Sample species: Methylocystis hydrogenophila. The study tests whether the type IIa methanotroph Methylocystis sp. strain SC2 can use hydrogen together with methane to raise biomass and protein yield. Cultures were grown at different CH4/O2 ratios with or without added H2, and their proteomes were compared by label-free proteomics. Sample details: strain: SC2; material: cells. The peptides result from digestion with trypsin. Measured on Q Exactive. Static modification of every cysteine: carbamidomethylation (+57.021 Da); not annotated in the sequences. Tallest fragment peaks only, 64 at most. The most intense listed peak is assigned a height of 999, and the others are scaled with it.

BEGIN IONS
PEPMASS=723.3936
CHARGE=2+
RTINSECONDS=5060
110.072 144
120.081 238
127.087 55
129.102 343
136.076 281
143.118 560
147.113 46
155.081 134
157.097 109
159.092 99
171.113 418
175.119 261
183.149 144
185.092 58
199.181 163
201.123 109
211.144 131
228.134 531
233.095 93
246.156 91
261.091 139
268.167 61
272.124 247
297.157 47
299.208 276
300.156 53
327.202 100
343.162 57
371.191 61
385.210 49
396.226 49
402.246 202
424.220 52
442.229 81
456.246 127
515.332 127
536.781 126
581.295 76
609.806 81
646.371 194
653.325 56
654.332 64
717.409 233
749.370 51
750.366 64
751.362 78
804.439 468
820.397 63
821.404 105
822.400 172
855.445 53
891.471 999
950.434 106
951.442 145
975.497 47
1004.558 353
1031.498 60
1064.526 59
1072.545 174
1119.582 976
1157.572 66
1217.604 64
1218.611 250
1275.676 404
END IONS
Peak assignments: 175.119 is y1, 246.156 is y2, 402.246 is y4, 515.332 is y5, 646.371 is y6, 717.409 is y7, 804.439 is y8, 891.471 is y9, 1004.558 is y10, 1119.582 is y11, 1275.676 is y13, 171.113 is b2, 228.134 is b3, 327.202 is b4, 442.229 is b5, 424.220 is b5-H2O, 143.118 is a2, 299.208 is a4, 129.102 is internal VG-CO, 157.097 is internal VG, 201.123 is internal LS, 272.124 is internal GVD, 371.191 is internal VGVD, 385.210 is internal GVDL
Possible peptides:
1) AVGVDLSSAMLGVAR 99%
PTMs: none
Formula: C61H108N18O20S
Precursor mass error: +1.3 ppm
Matched intensity: 64%
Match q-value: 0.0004
Precursor neutral mass: 1444.773 Da
Order not shown by the fragments: A1-V2, G12-V13